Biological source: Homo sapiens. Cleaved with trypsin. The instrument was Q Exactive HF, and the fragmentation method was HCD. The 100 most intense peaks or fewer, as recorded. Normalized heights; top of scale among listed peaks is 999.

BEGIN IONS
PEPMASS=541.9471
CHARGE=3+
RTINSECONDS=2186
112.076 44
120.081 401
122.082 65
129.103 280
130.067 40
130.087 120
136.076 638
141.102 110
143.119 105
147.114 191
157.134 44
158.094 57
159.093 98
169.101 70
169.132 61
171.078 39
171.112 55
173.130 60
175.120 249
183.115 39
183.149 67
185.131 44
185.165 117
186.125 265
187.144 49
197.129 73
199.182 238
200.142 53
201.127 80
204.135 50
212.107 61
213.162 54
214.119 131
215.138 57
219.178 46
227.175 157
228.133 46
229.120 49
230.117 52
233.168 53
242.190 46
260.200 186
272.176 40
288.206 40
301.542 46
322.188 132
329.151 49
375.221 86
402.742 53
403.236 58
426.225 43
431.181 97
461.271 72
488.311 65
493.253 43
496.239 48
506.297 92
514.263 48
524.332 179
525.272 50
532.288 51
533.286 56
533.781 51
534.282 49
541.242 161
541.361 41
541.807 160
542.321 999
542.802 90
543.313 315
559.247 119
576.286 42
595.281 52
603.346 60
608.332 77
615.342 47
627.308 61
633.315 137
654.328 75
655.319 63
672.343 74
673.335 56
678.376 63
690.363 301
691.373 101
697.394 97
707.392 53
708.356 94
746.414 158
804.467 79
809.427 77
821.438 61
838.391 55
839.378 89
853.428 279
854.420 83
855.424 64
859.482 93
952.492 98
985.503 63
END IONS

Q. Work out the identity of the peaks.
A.
129.103  y1-H2O
130.087  y1-NH3
136.076  Y immonium
147.114  y1
212.107  b3-H2O
230.117  b3
260.200  y2
375.221  y3
431.181  int(TEEA)
488.311  y4
533.286  y9^2+
559.247  b6
603.346  y5
672.343  y6-H2O
673.335  y6-NH3
690.363  y6
691.373  y6 iso1
853.428  y7
952.492  y8

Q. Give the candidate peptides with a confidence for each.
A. AGTEEAIVYSDIDLK (very high)